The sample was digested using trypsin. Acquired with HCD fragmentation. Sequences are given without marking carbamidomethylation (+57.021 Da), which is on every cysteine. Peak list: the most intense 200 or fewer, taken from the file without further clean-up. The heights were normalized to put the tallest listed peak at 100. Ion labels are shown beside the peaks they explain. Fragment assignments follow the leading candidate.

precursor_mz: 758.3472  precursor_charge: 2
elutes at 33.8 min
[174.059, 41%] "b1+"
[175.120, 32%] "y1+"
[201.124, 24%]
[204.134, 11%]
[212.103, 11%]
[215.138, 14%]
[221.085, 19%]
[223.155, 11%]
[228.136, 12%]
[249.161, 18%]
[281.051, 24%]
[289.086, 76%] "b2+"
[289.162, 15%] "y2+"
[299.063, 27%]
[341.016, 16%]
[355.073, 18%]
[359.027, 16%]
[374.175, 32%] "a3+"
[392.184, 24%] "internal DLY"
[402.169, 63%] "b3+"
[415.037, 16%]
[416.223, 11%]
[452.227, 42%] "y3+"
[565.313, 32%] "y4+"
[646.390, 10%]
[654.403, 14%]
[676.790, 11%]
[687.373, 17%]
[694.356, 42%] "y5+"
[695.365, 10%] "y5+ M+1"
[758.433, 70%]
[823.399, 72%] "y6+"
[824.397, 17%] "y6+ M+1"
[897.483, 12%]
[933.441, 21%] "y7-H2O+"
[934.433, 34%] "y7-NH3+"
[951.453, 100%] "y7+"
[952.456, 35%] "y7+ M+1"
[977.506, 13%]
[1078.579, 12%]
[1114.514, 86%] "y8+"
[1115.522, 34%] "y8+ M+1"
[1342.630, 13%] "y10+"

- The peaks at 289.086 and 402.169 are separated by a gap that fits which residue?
  The difference is 113.083, which corresponds to leucine or isoleucine (L/I), residue mass 113.084.

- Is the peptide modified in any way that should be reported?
  Yes. Reportable: acetylation on the N-terminus.

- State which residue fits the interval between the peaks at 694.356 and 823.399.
  The residue matching the gap of 129.043 is glutamate (E), residue mass 129.043.

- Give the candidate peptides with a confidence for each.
  (ac)-MDLYQEEIYNR (confidence 0.99)

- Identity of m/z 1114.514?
  You are looking at y8+ at m/z 1114.514, which corresponds to the last 8 residues (YQEEIYNR), charge 1+.

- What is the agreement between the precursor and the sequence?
  The expected m/z is 758.3428, making the error +5.7 ppm.